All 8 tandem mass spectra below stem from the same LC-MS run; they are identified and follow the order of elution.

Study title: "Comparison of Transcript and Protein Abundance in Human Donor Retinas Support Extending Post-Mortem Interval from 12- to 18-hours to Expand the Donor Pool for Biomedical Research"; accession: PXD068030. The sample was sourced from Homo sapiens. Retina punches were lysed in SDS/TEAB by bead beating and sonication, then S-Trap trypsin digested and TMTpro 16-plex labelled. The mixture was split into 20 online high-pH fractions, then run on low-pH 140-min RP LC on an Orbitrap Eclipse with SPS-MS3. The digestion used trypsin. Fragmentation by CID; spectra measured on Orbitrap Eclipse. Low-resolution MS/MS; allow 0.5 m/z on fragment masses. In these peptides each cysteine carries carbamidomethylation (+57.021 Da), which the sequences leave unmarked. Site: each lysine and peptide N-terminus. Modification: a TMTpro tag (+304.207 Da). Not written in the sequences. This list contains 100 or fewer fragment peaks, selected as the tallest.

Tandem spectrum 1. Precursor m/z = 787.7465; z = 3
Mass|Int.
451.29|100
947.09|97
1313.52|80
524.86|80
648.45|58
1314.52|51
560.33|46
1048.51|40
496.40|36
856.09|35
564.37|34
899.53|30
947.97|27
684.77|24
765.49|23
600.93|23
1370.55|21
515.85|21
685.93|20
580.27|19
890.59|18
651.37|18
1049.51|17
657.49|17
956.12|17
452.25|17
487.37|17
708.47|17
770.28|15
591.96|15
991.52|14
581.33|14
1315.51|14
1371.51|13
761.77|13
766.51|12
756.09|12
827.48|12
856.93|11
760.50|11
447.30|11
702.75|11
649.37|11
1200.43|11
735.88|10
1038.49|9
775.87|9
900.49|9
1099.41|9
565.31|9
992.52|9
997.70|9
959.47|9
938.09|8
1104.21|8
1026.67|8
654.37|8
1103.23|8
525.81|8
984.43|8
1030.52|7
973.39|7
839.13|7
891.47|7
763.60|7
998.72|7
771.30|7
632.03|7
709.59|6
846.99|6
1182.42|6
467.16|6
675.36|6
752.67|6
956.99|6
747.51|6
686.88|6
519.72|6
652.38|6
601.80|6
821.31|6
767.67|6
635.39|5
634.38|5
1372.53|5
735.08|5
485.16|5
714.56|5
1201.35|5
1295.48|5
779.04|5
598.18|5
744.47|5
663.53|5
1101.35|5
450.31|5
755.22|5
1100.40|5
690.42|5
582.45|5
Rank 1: LCQDYDTIGPEGGSLK
Estimated probability: 99%
Precursor error: -0.1 ppm
From protein: Ankyrin-1 (ANK1, P16157)
Labelled peaks: 451.29 = y1 +K; 564.37 = y2 +L; 651.37 = y3 +S; 708.47 = y4 +G; 765.49 = y5 +G; 991.52 = y7 +PE; 496.40 = y7++; 1048.51 = y8 +G; 524.86 = y8++; 632.03 = y10++ +TI; 821.31 = b4; 984.43 = b5 +Y; 1099.41 = b6 +D; 1200.43 = b7 +T; 1313.52 = b8 +I; 657.49 = b8++; 1370.55 = b9 +G; 827.48 = b12++ +PEG; 856.09 = b13++ +G; 899.53 = b14++ +S; 956.12 = b15++ +L; 634.38 = y3-NH3; 690.42 = y4-H2O; 747.51 = y5-H2O; 1030.52 = y8-H2O; 515.85 = y8-H2O++; 560.33 = b2-H2O; 648.45 = b8-H2O++; 890.59 = b14-H2O++; 947.09 = b15-H2O++; 452.25 = y1 isotope; 565.31 = y2 isotope; 652.38 = y3 isotope; 709.59 = y4 isotope; 766.51 = y5 isotope; 992.52 = y7 isotope; 1049.51 = y8 isotope; 1100.40 = b6 isotope; 1201.35 = b7 isotope; 1314.52 = b8 isotope; 1371.51 = b9 isotope

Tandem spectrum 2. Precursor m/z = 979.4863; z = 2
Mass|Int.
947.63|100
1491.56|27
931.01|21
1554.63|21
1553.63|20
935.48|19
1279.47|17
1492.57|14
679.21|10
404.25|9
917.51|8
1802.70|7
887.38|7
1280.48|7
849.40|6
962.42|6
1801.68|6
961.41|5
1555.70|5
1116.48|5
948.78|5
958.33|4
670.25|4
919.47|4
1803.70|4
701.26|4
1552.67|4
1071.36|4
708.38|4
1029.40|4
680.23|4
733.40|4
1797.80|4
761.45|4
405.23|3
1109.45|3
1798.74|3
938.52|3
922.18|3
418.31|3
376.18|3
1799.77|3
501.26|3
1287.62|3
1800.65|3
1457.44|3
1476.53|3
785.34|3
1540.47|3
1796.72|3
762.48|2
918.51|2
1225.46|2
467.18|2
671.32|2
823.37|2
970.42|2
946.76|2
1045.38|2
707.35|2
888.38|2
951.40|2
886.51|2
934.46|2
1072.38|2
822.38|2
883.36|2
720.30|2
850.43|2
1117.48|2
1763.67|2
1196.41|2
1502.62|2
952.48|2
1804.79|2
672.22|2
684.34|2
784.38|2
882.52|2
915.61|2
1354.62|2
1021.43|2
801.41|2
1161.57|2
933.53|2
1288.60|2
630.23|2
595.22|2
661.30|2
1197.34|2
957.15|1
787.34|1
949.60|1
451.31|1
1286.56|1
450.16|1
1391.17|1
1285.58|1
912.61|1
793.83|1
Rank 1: LWEGM(+15.99)GDETYPLAR
Estimated probability: 99%
Precursor error: +0.2 ppm
From protein: Diacylglycerol kinase epsilon (DGKE, P52429)
Labelled peaks: 849.40 = y7; 1225.46 = y11; 418.31 = b1 +L; 733.40 = b3 +WE; 1109.45 = b7; 947.63 = y8-NH3; 919.47 = b5-H2O; 850.43 = y7 isotope; 948.78 = y8-NH3 isotope

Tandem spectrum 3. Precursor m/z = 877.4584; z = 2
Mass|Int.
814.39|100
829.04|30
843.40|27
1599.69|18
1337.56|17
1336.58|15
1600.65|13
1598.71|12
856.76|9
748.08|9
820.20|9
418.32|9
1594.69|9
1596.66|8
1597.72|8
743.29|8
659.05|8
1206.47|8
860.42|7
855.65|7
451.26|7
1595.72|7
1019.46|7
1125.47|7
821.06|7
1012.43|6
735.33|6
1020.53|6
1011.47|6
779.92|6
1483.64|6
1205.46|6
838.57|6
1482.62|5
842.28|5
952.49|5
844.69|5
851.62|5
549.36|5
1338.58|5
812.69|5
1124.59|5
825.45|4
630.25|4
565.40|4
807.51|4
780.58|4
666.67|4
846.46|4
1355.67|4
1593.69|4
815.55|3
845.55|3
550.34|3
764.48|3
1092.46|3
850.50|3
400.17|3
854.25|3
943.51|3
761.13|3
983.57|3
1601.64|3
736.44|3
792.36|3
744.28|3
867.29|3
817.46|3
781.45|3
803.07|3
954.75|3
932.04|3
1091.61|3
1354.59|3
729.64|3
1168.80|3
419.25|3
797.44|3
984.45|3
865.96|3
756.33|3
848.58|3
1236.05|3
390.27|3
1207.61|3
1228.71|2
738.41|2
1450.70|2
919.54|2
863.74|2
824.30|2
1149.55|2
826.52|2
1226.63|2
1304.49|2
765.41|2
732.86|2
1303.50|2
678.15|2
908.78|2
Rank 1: IMGEFEITEQPR
Estimated probability: 90%
Precursor error: -1.1 ppm
From protein: Protein OSCP1 (OSCP1, Q8WVF1)
Labelled peaks: 400.17 = y3 +QPR; 630.25 = y5 +TE; 743.29 = y6 +I; 1019.46 = y8 +FE; 1205.46 = y10 +GE; 1336.58 = y11 +M; 418.32 = b1 +I; 549.36 = b2 +M; 735.33 = b4 +GE; 1011.47 = b6 +FE; 1124.59 = b7 +I; 1354.59 = b9 +TE; 1482.62 = b10 +Q; 390.27 = a1; 419.25 = b1 isotope; 736.44 = b4 isotope; 744.28 = y6 isotope; 1483.64 = b10 isotope

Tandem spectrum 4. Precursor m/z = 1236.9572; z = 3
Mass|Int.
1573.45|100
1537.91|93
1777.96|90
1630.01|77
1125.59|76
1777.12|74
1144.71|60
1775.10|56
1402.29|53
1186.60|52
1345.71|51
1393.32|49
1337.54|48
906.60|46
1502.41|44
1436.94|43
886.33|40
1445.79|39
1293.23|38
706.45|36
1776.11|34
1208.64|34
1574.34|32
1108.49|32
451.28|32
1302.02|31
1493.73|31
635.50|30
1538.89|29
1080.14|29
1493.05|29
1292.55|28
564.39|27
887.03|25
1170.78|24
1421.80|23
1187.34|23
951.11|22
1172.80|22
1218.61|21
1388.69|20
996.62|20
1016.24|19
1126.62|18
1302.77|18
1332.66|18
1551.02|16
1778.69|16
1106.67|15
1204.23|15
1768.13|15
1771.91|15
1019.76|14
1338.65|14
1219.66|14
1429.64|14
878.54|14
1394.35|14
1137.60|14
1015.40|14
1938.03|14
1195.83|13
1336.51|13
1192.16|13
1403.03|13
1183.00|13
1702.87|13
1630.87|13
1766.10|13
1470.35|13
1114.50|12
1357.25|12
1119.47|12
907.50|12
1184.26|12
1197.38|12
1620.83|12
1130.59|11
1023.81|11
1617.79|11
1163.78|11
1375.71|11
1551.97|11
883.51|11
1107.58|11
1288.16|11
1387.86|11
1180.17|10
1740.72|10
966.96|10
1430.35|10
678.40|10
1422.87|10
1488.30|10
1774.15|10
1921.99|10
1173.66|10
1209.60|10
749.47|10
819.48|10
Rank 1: GLSASYLEPDRYDEEEEGEESISLAAIK
Estimated probability: 99%
Precursor error: -1.4 ppm
From protein: RNA polymerase-associated protein LEO1 (LEO1, Q8WVC0)
Labelled peaks: 451.28 = y1 +K; 564.39 = y2 +I; 635.50 = y3 +A; 706.45 = y4 +A; 819.48 = y5 +L; 906.60 = y6 +S; 1019.76 = y7 +I; 1106.67 = y8 +S; 1421.80 = y11 +GEE; 1938.03 = y15; 1108.49 = y17++ +YD; 1186.60 = y18++ +R; 1292.55 = y20++ +PD; 1357.25 = y21++ +E; 1617.79 = y26++; 883.51 = b6; 996.62 = b7 +L; 1125.59 = b8 +E; 1337.54 = b10 +PD; 1493.73 = b11 +R; 1771.91 = b13 +YD; 886.33 = b13++; 951.11 = b14++ +E; 1015.40 = b15++ +E; 1080.14 = b16++ +E; 1144.71 = b17++ +E; 1302.02 = b20++ +GEE; 1345.71 = b21++ +S; 1402.29 = b22++ +I; 1445.79 = b23++ +S; 1502.41 = b24++ +L; 1537.91 = b25++ +A; 1573.45 = b26++ +A; 1630.01 = b27++ +I; 1393.32 = b22-H2O++; 1620.83 = b27-H2O++; 907.50 = y6 isotope; 1126.62 = b8 isotope; 1338.65 = b10 isotope; 1422.87 = y11 isotope

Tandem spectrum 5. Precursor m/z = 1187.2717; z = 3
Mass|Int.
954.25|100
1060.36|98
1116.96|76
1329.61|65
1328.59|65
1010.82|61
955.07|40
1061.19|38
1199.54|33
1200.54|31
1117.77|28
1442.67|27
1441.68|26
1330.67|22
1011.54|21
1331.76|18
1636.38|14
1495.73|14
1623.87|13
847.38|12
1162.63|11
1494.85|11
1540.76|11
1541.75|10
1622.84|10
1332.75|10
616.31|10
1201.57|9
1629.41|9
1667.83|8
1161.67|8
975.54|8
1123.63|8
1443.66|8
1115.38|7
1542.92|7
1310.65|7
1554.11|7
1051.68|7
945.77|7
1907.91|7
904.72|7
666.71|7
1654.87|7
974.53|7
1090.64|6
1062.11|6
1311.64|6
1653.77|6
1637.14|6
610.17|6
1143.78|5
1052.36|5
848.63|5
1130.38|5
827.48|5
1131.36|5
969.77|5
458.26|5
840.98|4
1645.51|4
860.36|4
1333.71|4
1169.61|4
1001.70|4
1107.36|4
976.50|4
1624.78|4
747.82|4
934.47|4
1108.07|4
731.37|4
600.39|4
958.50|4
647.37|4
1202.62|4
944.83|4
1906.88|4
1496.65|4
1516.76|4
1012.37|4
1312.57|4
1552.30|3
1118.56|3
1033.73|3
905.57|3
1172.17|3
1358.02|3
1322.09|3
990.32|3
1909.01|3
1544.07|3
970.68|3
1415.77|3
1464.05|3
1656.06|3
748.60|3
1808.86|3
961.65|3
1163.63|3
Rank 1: LDNTVQDAGLYQGQVLVIEPQNEDGTWPR
Estimated probability: 99%
Precursor error: +0.5 ppm
From protein: Ubiquitin carboxyl-terminal hydrolase 4 (USP4, Q13107)
Labelled peaks: 458.26 = y3 +WPR; 616.31 = y5 +GT; 860.36 = y7 +ED; 974.53 = y8 +N; 1199.54 = y10 +PQ; 600.39 = y10++; 1328.59 = y11 +E; 1441.68 = y12 +I; 1540.76 = y13 +V; 1653.77 = y14 +L; 827.48 = y14++; 1033.73 = y18++; 647.37 = b3 +LDN; 847.38 = b5 +TV; 975.54 = b6 +Q; 1090.64 = b7 +D; 1161.67 = b8 +A; 1494.85 = b11 +GLY; 1622.84 = b12 +Q; 954.25 = b15++ +GQV; 1010.82 = b16++ +L; 1060.36 = b17++ +V; 1116.96 = b18++ +I; 1310.65 = y11-H2O; 1162.63 = y20-H2O++; 958.50 = b6-NH3; 976.50 = b6 isotope; 1200.54 = y10 isotope; 1329.61 = y11 isotope; 1442.67 = y12 isotope; 1541.75 = y13 isotope; 1654.87 = y14 isotope

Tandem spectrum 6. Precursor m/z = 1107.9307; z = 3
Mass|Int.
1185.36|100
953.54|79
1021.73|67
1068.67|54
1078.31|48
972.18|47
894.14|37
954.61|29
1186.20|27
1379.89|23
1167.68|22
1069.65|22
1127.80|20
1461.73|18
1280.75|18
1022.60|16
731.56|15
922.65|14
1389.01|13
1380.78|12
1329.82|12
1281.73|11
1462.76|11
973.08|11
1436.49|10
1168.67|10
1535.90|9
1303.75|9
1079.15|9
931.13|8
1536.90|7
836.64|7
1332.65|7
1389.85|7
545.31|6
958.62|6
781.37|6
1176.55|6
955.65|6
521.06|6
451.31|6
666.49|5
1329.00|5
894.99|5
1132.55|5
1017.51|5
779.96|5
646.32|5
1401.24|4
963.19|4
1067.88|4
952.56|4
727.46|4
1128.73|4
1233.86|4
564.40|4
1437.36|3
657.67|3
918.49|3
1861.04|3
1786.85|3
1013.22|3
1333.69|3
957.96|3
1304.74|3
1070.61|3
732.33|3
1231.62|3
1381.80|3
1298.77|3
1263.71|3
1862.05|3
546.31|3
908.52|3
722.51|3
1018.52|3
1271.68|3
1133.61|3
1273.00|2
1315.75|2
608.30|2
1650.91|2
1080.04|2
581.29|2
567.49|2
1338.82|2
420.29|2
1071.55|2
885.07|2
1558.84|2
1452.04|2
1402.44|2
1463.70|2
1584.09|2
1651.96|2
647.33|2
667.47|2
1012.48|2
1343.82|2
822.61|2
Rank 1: DFVDHVDTVEPIDGVVLVDPEYLK
Estimated probability: 99%
Precursor error: +0.8 ppm
From protein: Arrestin-C (ARR3, P36575)
Labelled peaks: 451.31 = y1 +K; 564.40 = y2 +L; 727.46 = y3 +Y; 953.54 = y5 +PE; 1068.67 = y6 +D; 1167.68 = y7 +V; 1280.75 = y8 +L; 1535.90 = y11 +GVV; 1650.91 = y12 +D; 1861.04 = y14 +PI; 931.13 = y14++; 420.29 = b1 +D; 666.49 = b3 +FV; 781.37 = b4 +D; 918.49 = b5 +H; 1017.51 = b6 +V; 1132.55 = b7 +D; 1332.65 = b9 +TV; 1461.73 = b10 +E; 731.56 = b10++; 1558.84 = b11 +P; 779.96 = b11++; 836.64 = b12++ +I; 1786.85 = b13 +D; 894.14 = b13++; 922.65 = b14++ +G; 972.18 = b15++ +V; 1021.73 = b16++ +V; 1078.31 = b17++ +L; 1127.80 = b18++ +V; 1185.36 = b19++ +D; 1436.49 = b23++; 1263.71 = y8-NH3; 1379.89 = y9 or b22++; 667.47 = b3 isotope; 954.61 = y5 isotope; 1018.52 = b6 isotope; 1069.65 = y6 isotope; 1133.61 = b7 isotope; 1168.67 = y7 isotope; 1281.73 = y8 isotope; 1333.69 = b9 isotope; 1462.76 = b10 isotope; 1536.90 = y11 isotope; 1651.96 = y12 isotope; 1862.05 = y14 isotope

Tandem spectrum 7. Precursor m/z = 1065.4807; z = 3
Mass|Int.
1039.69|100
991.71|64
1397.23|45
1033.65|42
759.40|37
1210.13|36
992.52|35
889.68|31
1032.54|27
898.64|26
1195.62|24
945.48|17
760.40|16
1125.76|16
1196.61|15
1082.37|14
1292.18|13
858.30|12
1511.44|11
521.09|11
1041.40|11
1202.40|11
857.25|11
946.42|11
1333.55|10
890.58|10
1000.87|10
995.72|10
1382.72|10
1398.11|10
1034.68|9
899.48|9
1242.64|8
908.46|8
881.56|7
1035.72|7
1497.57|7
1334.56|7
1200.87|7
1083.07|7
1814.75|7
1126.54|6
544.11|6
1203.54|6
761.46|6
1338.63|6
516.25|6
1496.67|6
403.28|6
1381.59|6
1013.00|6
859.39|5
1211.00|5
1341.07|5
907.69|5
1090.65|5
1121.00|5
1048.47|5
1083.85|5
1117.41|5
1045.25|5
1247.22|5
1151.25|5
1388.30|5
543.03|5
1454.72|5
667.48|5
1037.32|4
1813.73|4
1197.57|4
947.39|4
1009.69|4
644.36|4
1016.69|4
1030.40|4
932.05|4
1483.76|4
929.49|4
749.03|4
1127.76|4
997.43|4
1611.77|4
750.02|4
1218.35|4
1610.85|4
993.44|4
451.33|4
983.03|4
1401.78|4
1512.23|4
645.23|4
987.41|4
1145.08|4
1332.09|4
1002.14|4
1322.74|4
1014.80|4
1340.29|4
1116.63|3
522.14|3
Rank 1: YDGSSDCLMYDTTWYSSVDQLDLR
Estimated probability: 90%
Precursor error: +0.7 ppm
From protein: Claudin-12 (CLDN12, P56749)
Labelled peaks: 403.28 = y3 +DLR; 516.25 = y4 +L; 644.36 = y5 +Q; 759.40 = y6 +D; 858.30 = y7 +V; 945.48 = y8 +S; 1032.54 = y9 +S; 1195.62 = y10 +Y; 1381.59 = y11 +W; 929.49 = b6; 1202.40 = b8 +CL; 1333.55 = b9 +M; 1496.67 = b10 +Y; 857.25 = b12++ +DT; 1813.73 = b13 +T; 1000.87 = b14++ +W; 1082.37 = b15++ +Y; 1125.76 = b16++ +S; 898.64 = b13-H2O++; 991.71 = b14-H2O++; 760.40 = y6 isotope; 859.39 = y7 isotope; 946.42 = y8 isotope; 1196.61 = y10 isotope; 1203.54 = b8 isotope; 1334.56 = b9 isotope

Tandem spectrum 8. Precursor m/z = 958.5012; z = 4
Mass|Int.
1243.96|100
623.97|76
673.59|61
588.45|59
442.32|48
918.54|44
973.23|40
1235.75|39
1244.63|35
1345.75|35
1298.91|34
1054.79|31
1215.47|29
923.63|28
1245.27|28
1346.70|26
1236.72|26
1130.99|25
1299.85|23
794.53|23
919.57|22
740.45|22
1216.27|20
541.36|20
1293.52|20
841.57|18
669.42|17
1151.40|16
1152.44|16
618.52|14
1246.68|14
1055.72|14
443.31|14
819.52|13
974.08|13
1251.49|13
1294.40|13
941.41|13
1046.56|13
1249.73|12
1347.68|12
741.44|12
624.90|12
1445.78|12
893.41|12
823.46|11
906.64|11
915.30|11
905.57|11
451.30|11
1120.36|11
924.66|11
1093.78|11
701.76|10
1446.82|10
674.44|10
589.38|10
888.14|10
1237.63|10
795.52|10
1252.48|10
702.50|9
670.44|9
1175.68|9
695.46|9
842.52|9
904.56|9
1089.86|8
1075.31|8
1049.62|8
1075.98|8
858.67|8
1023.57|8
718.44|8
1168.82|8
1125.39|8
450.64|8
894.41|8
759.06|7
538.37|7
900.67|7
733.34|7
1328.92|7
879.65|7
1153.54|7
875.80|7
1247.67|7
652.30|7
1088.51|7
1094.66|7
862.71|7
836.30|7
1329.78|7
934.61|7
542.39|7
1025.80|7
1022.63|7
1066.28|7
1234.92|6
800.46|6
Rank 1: AVENTVQEAVGQDEAVYMEEVPLALTAQVPGLR
Estimated probability: 99%
Precursor error: +0.6 ppm
From protein: Alanine--tRNA ligase, mitochondrial (AARS2, Q5JTZ9)
Labelled peaks: 442.32 = y4; 541.36 = y5 +V; 669.42 = y6 +Q; 740.45 = y7 +A; 841.57 = y8 +T; 1235.75 = y12; 618.52 = y12++; 862.71 = y16++; 1093.78 = y20++; 1151.40 = y21++ +D; 1215.47 = y22++ +Q; 1243.96 = y23++ +G; 1293.52 = y24++ +V; 1328.92 = y25++ +A; 718.44 = b4; 819.52 = b5 +T; 918.54 = b6 +V; 1046.56 = b7 +Q; 1175.68 = b8 +E; 588.45 = b8++; 1246.68 = b9 +A; 623.97 = b9++; 1345.75 = b10 +V; 673.59 = b10++; 973.23 = b16++; 1054.79 = b17++ +Y; 1298.91 = b21++; 652.30 = y6-NH3; 823.46 = y8-H2O or b13++; 443.31 = y4 isotope; 542.39 = y5 isotope; 670.44 = y6 isotope; 741.44 = y7 isotope; 842.52 = y8 isotope; 919.57 = b6 isotope; 1236.72 = y12 isotope; 1247.67 = b9 isotope; 1346.70 = b10 isotope